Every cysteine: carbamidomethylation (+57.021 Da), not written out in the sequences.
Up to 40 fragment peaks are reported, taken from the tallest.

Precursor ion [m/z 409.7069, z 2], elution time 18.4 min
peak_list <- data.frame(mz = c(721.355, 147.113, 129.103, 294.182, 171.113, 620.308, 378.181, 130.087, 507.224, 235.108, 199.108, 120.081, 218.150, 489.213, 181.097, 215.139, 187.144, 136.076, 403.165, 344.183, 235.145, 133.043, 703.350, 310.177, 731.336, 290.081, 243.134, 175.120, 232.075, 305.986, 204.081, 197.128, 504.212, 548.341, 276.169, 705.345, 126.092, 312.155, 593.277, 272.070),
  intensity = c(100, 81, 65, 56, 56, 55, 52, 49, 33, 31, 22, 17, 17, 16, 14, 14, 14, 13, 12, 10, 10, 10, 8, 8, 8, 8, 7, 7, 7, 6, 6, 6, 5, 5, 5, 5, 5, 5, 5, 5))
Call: PTLECAK - 99%
PTMs: only the fixed ones
Chemical formula: C34H59N9O12S
Precursor mass error: -1.4 ppm
Matched intensity: 85%
Backbone bonds with an ion: 6 of 6
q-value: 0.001
Protein: Aldehyde-alcohol dehydrogenase (adhE1, Q184F6)
Protein's organism: Clostridioides difficile
Observed mass: 817.399 Da
Cleavage: one end was not made by the enzyme
Residues the ladder does not order: none
Fragment ions: y6+ = 721.355, y1+ = 147.113, y1-H2O+ = 129.103, b3-H2O+ = 294.182, a2+ = 171.113, y5+ = 620.308, y3+ = 378.181, y1-NH3+ = 130.087, y4+ = 507.224, b2+ = 199.108, y2+ = 218.150, y4-H2O+ = 489.213, b2-H2O+ = 181.097, TL internal = 215.139, TL-CO internal = 187.144, LEC internal = 403.165, TLE internal = 344.183, imm C(cam) = 133.043, y6-H2O+ = 703.350, EC internal = 290.081, LE internal = 243.134, CA internal = 232.075, CA-CO internal = 204.081, TL-H2O internal = 197.128, TLEC internal = 504.212, EC-H2O internal = 272.070

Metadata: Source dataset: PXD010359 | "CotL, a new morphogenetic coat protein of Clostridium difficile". Biological source: Clostridioides difficile 630. The protein sample was treated with trypsin for digestion. Instrument: Q Exactive HF, HCD.